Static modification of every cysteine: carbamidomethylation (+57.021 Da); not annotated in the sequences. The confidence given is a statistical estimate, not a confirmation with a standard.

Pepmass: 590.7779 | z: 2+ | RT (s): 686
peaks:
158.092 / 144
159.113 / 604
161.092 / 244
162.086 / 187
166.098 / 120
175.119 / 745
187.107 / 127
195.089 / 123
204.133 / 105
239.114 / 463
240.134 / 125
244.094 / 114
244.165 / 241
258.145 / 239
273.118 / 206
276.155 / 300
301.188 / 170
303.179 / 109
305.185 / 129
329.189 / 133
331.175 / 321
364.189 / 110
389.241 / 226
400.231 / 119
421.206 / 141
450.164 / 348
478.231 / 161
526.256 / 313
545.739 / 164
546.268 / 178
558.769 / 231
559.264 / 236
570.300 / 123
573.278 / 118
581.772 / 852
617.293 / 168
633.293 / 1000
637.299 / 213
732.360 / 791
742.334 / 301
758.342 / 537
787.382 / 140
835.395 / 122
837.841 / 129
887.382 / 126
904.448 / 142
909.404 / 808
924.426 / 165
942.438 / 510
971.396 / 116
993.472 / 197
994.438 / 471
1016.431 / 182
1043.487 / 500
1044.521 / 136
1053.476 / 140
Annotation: {"y2": 276.16, "y4": 526.26, "y8": 942.44, "y9": 1043.49, "b2": 239.11, "b7": 742.33, "y2-H2O": 258.15, "y3-H2O": 421.21, "y8-H2O": 924.43, "b6-H2O": 637.30, "b8-H2O": 887.38, "b9-H2O": 1016.43, "parent-H2O 2+": 581.77}
Peptide matches:
  HTTVTDSYEK [very strong]
Mods: none
Monoisotopic mass: 1179.5408 Da
Precursor error: +0.4 ppm
Intensity explained: 28%
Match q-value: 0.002
Measured neutral mass: 1179.541 Da
Residues whose order the peaks leave open: T3-D6, E9-K10

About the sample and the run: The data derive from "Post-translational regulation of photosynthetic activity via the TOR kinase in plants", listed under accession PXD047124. The sample was sourced from Nicotiana benthamiana. Recorded for this sample: material: leaf; treatment: biotin labelling; time: 2 h; extract: streptavidin enrichment of biotinylated proteins. Enzyme used for proteolysis: trypsin. Acquisition details: instrument Q Exactive, fragmentation HCD.